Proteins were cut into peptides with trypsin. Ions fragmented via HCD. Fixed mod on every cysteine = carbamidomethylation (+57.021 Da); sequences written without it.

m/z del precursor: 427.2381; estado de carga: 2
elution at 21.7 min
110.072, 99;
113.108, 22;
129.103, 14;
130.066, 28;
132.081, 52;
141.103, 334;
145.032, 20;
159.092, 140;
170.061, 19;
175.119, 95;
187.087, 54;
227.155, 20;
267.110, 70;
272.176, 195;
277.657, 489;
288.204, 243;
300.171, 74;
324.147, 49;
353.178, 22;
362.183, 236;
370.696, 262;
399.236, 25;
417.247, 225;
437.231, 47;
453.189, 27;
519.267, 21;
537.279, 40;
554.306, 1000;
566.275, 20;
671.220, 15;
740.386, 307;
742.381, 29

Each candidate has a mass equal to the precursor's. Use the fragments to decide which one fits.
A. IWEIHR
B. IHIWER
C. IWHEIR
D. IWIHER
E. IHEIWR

Answer: C

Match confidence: 0.98
Ions assigned: [(175.12, "y1+"), (288.20, "y2+"), (417.25, "y3+"), (554.31, "y4+"), (277.66, "y4++"), (740.39, "y5+"), (370.70, "y5++"), (300.17, "b2+"), (437.23, "b3+"), (566.28, "b4+"), (399.24, "y3-H2O+"), (537.28, "y4-NH3+"), (362.18, "y5-NH3++"), (272.18, "a2+"), (267.11, "int. HE"), (324.15, "int. WH"), (453.19, "int. WHE"), (110.07, "immonium H"), (159.09, "immonium W")]